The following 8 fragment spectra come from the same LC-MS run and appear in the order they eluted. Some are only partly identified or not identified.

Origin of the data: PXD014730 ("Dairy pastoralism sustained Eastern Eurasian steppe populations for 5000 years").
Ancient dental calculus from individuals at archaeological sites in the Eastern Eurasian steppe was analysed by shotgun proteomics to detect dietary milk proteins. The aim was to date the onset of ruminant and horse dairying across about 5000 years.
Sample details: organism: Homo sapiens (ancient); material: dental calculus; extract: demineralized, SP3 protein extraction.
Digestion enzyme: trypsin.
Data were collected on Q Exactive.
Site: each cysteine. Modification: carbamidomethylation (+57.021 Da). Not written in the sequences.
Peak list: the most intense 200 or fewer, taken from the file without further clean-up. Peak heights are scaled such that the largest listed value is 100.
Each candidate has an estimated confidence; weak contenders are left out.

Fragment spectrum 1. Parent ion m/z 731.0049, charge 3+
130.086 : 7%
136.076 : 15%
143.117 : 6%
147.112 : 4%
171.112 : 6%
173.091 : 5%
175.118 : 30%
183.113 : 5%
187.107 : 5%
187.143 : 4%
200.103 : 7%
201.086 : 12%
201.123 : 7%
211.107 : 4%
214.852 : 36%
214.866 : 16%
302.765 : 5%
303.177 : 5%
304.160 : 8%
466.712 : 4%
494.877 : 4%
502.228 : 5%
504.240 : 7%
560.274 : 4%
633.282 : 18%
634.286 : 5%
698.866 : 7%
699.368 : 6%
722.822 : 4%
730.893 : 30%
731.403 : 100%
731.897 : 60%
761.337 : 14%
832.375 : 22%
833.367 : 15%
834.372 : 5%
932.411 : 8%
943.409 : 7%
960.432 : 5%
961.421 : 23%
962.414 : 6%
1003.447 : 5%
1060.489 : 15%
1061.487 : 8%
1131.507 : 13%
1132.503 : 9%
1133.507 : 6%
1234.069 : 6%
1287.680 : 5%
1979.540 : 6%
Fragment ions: 175.118 y_1, 961.421 y_8, 832.375 y_7, 633.282 y_5, 1060.489 y_9, 761.337 y_6, 1131.507 b_9, 201.086 internal Q(+0.98)A, 1132.503 b_9 M+1, 1061.487 y_9 M+1, 304.160 y_2, 932.411 b_7, 504.240 y_4, 200.103 internal AQ, 943.409 y_8-H2O, 1133.507 b_9 M+2, 634.286 y_5 M+1, 173.091 internal Q(+0.98)A-CO, 1003.447 b_8, 502.228 b_8²⁺, 466.712 b_7²⁺
Rank 1: IREM(+15.99)QEQ(+0.98)AQVQ(+0.98)AQEAEER
Match probability: 0.50
Other candidates: IREM(+15.99)Q(+0.98)EQAQVQ(+0.98)AQEAEER [0.45]

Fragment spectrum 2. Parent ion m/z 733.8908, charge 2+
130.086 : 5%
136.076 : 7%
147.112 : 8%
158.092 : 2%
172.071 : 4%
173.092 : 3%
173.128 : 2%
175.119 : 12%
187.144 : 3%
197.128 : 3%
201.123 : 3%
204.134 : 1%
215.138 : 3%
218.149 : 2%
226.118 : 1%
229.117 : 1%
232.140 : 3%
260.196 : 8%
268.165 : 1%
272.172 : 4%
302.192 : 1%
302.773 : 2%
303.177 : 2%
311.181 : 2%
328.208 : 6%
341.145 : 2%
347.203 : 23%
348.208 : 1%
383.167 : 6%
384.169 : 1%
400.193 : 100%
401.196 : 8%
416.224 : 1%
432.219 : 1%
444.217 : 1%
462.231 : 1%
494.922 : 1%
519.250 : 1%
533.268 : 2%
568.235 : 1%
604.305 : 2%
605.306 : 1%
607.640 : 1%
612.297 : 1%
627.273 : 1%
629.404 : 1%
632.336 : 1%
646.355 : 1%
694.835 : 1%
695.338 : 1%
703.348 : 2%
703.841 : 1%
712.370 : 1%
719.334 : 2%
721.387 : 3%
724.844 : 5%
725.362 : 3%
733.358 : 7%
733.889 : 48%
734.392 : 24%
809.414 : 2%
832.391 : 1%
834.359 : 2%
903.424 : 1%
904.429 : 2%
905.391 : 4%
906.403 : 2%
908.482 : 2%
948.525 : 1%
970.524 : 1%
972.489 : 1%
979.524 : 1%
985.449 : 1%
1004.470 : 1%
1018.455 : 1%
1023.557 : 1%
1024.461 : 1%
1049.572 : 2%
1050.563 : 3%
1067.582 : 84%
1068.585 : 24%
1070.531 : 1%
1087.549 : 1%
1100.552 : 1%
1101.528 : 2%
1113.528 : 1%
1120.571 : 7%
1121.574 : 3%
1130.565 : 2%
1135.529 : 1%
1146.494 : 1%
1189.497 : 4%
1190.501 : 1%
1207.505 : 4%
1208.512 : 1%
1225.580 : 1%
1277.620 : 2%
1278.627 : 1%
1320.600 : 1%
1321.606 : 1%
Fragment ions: 400.193 b_4, 1067.582 y_10, 733.889 p²⁺, 734.392 p²⁺ M+1, 1068.585 y_10 M+1, 347.203 y_3, 175.119 y_1, 401.196 b_4 M+1, 1120.571 b_11, 383.167 b_4-NH3, 173.092 internal AT, 1050.563 y_10-NH3, 1121.574 b_11 M+1, 1049.572 y_10-H2O, 158.092 y_1-NH3, 341.145 internal AGDP, 348.208 y_3 M+1, 226.118 internal PQ, 462.231 y_4, 948.525 b_9, 519.250 y_5, 444.217 y_4-H2O, 384.169 b_4-NH3 M+1, 632.336 y_6, 970.524 y_9
Rank 1: RAGDPPQLIGN(+0.98)ATR
Match probability: 0.55
Other candidates: none in contention

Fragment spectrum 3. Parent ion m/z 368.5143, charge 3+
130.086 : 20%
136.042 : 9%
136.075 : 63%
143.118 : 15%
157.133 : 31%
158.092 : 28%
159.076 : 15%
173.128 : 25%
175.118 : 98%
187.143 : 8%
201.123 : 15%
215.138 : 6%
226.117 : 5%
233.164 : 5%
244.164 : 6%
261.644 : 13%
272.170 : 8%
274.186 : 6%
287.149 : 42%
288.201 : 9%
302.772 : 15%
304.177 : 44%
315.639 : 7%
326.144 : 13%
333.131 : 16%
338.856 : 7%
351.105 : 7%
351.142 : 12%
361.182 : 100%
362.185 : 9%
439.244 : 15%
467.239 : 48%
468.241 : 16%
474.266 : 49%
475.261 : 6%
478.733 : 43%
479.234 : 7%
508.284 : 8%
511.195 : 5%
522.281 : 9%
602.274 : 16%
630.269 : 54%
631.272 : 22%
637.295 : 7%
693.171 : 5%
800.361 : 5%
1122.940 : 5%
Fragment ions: 361.182 y_3, 175.118 y_1, 136.075 imm Y, 630.269 b_4, 474.266 y_4, 467.239 b_3, 304.177 b_2, 478.733 y_7²⁺, 287.149 b_2-NH3, 158.092 y_1-NH3, 631.272 b_4 M+1, 602.274 a_4, 468.241 b_3 M+1, 439.244 a_3, 362.185 y_3 M+1, 315.639 b_4²⁺, 479.234 y_7²⁺ M+1, 637.295 y_5
Rank 1: FRYM(+31.99)LGER
Match probability: 0.50
Other candidates: FRYLM(+31.99)GER [0.25]

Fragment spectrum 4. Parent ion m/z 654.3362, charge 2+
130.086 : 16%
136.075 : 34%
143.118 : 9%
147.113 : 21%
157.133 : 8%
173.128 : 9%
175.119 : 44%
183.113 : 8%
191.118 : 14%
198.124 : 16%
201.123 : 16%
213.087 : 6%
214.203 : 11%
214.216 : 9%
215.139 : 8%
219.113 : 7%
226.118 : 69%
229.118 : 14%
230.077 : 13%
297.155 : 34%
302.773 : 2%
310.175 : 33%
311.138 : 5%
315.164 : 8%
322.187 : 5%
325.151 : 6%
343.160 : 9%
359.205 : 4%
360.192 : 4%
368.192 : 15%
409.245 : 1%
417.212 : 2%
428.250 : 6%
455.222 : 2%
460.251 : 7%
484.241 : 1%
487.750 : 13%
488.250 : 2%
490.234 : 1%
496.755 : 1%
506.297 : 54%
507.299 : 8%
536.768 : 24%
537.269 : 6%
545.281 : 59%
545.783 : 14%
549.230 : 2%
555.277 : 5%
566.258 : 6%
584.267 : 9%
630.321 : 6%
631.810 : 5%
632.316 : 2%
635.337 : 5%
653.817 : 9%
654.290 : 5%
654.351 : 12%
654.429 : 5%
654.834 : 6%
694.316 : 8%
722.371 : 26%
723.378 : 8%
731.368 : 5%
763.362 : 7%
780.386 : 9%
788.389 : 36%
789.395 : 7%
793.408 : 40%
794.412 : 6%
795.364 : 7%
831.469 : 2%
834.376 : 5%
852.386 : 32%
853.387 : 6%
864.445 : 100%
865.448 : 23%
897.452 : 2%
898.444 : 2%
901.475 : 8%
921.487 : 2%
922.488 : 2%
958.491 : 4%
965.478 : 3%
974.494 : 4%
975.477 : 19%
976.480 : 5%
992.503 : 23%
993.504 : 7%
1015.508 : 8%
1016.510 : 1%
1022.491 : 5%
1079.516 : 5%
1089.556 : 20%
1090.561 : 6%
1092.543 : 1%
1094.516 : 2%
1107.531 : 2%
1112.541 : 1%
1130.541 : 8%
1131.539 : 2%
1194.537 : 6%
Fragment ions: none made
Rank 1: no confident match

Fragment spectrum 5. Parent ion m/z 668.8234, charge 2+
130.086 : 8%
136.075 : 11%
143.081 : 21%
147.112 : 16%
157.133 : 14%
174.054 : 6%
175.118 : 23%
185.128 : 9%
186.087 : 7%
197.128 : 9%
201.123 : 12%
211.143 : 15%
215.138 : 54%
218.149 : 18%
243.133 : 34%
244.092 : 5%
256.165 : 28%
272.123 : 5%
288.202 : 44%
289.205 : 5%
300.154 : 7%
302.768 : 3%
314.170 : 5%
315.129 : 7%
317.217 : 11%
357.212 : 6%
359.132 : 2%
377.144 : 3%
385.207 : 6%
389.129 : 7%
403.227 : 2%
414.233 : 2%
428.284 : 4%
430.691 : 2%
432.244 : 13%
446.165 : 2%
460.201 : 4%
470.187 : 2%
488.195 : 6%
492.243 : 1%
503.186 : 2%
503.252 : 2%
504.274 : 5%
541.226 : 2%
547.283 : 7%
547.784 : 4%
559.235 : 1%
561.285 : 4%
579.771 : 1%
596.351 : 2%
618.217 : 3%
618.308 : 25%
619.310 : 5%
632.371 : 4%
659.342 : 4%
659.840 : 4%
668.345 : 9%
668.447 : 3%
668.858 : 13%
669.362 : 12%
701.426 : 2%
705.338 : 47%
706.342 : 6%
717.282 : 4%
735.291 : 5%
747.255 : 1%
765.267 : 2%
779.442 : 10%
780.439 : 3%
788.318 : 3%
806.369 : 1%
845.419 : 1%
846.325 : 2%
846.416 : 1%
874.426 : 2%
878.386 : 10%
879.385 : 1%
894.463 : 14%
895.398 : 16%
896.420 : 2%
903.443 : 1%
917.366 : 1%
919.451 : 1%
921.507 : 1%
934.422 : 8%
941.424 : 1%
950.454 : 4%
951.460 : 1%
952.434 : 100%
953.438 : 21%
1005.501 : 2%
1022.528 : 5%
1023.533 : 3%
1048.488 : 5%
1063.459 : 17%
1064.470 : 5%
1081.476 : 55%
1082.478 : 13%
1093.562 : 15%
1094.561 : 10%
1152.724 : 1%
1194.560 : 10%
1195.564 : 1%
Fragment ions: 952.434 y_9, 1081.476 y_10, 215.138 internal LE-CO, 705.338 y_7, 243.133 internal LE, 256.165 b_3, 618.308 y_6, 953.438 y_9 M+1, 143.081 b_2, 218.149 y_2, 1063.459 y_10-H2O, 147.112 y_1, 157.133 internal AL-CO, 1082.478 y_10 M+1, 432.244 y_4, 201.123 y_2-NH3, 317.217 y_3, 1194.560 y_11, 878.386 y_8-NH3, 185.128 internal AL, 130.086 y_1-NH3, 934.422 y_9-H2O, 300.154 internal LEG, 389.129 internal SGED, 385.207 b_4, 706.342 y_7 M+1, 357.212 a_4, 1064.470 y_10-H2O M+1, 314.170 internal ALE, 619.310 y_6 M+1, 561.285 y_5, 377.144 internal EGW(+3.99), 359.132 internal EGW(+3.99)-H2O, 414.233 y_4-H2O, 879.385 y_8-NH3 M+1, 1195.564 y_11 M+1
Rank 1: AALEGW(+3.99)SGEDVAK
Match probability: 0.90
Other candidates: none in contention

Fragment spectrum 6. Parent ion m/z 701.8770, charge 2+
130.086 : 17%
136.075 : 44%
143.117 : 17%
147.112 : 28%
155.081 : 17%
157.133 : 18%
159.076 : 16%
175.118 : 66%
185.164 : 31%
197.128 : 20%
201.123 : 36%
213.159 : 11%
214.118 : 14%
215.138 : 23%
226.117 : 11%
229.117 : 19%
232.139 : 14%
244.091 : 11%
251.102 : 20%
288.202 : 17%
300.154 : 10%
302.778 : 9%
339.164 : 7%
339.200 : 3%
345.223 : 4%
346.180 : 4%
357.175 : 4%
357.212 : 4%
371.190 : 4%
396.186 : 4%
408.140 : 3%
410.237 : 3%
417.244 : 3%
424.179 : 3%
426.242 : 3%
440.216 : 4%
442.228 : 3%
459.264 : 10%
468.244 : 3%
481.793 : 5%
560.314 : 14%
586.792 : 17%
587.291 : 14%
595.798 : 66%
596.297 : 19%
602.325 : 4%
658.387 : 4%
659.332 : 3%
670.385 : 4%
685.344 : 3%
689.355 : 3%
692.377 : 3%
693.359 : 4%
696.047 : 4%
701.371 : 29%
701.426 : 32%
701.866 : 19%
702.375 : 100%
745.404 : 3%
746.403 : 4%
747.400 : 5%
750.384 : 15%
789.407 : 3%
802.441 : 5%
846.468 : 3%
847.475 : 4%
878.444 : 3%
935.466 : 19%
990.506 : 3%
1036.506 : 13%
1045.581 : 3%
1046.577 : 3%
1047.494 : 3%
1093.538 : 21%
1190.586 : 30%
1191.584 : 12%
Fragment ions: 175.118 y_1, 595.798 y_11²⁺, 185.164 a_2, 1190.586 y_11, 215.138 internal TL, 1093.538 y_10, 197.128 internal VP, 596.297 y_11²⁺ M+1, 935.466 y_8, 155.081 internal PG, 586.792 y_11-H2O²⁺, 159.076 internal GT, 750.384 y_6, 587.291 y_11-H2O²⁺ M+1, 560.314 y_5, 232.139 y_2, 1036.506 y_9, 1191.584 y_11 M+1, 213.159 b_2, 459.264 y_4, 693.359 p-NH3²⁺, 346.180 y_3, 878.444 y_7
Rank 1: LVPGTGQW(+3.99)TLNGR
Match probability: 0.90
Other candidates: none in contention

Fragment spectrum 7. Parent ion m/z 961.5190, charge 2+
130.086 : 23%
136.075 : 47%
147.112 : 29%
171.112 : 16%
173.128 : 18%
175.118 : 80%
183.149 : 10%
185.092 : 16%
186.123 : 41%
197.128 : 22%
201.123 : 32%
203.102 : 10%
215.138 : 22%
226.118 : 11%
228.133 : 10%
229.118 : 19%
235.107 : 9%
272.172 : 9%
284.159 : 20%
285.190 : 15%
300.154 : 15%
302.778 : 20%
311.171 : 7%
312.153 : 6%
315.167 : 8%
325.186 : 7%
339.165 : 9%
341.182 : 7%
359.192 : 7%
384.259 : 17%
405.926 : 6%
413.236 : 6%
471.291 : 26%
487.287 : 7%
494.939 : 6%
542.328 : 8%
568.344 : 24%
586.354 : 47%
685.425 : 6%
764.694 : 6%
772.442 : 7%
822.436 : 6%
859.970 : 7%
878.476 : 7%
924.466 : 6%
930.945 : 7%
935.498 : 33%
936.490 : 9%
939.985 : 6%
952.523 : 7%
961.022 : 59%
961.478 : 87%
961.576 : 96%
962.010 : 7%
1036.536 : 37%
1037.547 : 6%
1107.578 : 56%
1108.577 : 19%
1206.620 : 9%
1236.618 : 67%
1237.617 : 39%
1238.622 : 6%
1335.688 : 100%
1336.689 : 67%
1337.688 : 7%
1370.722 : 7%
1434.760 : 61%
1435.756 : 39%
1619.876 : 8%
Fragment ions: 1335.688 y_13, 175.118 y_1, 1236.618 y_12, 1336.689 y_13 M+1, 1434.760 y_14, 961.022 p²⁺, 1107.578 y_11, 586.354 b_6, 186.123 internal GK, 1237.617 y_12 M+1, 1435.756 y_14 M+1, 1036.536 y_10, 935.498 y_9, 201.123 internal TV, 568.344 b_6-H2O, 197.128 internal LT-H2O, 215.138 internal LT, 284.159 b_3-H2O, 1108.577 y_11 M+1, 229.118 internal VE, 173.128 internal TV-CO, 384.259 internal VGKV, 185.092 b_2-H2O, 285.190 internal VGK, 300.154 internal VEA, 203.102 b_2, 1619.876 y_16, 487.287 b_5, 1337.688 y_13 M+2, 878.476 y_8, 341.182 b_4-H2O, 359.192 b_4, 859.970 y_17²⁺, 685.425 b_7, 1037.547 y_10 M+1, 1238.622 y_12 M+2
Rank 1: TTVGKVVEATGGELTGFVR isolated at M+1
Match probability: 0.90
Other candidates: none in contention

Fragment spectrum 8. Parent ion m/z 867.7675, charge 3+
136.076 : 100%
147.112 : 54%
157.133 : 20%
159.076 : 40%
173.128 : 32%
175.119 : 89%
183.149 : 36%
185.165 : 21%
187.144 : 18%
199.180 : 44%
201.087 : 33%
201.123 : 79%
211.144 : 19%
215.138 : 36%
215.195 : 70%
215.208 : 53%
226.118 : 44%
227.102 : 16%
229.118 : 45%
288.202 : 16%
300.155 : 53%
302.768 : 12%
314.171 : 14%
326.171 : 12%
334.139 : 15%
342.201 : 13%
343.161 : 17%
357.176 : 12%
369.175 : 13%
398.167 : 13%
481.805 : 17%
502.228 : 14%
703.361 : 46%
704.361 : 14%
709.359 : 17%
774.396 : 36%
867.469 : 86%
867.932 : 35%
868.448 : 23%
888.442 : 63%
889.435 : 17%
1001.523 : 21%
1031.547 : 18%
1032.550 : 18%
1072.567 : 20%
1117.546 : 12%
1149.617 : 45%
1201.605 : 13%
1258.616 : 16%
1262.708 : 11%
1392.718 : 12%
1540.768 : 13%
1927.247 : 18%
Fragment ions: 888.442 y_9, 147.112 y_1, 300.155 b_3, 703.361 y_7, 159.076 a_2, 774.396 y_8, 1001.523 y_10, 1072.567 y_11, 343.161 internal N(+0.98)GGI, 1258.616 y_13, 314.171 internal EAL, 704.361 y_7 M+1, 342.201 internal DLL, 1201.605 y_12, 1540.768 y_16, 1117.546 b_12
Rank 1: ADLLSAN(+0.98)GGIFGPQGEALNAGAAEDIK isolated at M+1
Match probability: 0.90
Other candidates: none in contention